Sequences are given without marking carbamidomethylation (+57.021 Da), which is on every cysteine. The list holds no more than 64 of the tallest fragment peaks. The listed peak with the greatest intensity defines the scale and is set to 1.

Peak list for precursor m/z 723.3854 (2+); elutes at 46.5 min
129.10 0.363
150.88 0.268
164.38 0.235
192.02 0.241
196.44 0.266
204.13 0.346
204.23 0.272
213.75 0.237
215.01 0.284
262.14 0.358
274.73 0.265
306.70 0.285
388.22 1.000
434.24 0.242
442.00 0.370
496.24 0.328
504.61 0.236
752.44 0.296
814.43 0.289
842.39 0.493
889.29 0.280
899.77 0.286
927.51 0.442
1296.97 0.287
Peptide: KGEITGEVLMPSGK (confidence 90%)
Mods: none | Error: -2.3 ppm | Source protein: Filamin B (FLNB, A0A671XTP3) | Position in protein: 1742-1755 | Organism: Sparus aurata | Measured neutral mass: 1444.756 Da | Order taken from the database: K1-V8, P11-S12, G13-K14
Annotated peaks: y2 204.13 | y4 388.22 | b8 814.43 | b9 927.51 | y1-H2O 129.10

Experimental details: Material from Sparus aurata was analysed. Recorded for this sample: material: skin mucus; treatment: hypoxia. Digestion of the proteins employed trypsin. Acquisition was done on Q Exactive.